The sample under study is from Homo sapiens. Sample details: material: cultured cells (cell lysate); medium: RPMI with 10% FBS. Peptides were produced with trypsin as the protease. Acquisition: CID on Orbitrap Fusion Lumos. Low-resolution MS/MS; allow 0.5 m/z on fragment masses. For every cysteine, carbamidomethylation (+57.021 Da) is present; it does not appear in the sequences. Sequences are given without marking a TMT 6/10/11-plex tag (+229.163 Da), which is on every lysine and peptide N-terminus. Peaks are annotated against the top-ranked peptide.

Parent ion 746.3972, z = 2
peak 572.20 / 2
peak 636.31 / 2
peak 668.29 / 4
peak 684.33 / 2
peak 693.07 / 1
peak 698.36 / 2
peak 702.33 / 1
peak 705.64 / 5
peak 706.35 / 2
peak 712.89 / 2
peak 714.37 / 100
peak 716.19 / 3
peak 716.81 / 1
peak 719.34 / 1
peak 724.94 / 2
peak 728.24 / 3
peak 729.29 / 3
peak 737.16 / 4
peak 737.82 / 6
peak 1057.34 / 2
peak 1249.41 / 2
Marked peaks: 572.20 [b(3) +VNE]; 1057.34 [b(7)]; 737.16 [p-H2O^2]
Proposed peptides:
1) VNEAREELM(ox)R - probable, 90%
Mods: oxidation on M9
Intensity explained: 5%
Backbone bonds with an ion: 2 of 9
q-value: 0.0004
Observed mass: 1490.780 Da
Residues whose order the peaks leave open: V1-E3, A4-E7, L8-R10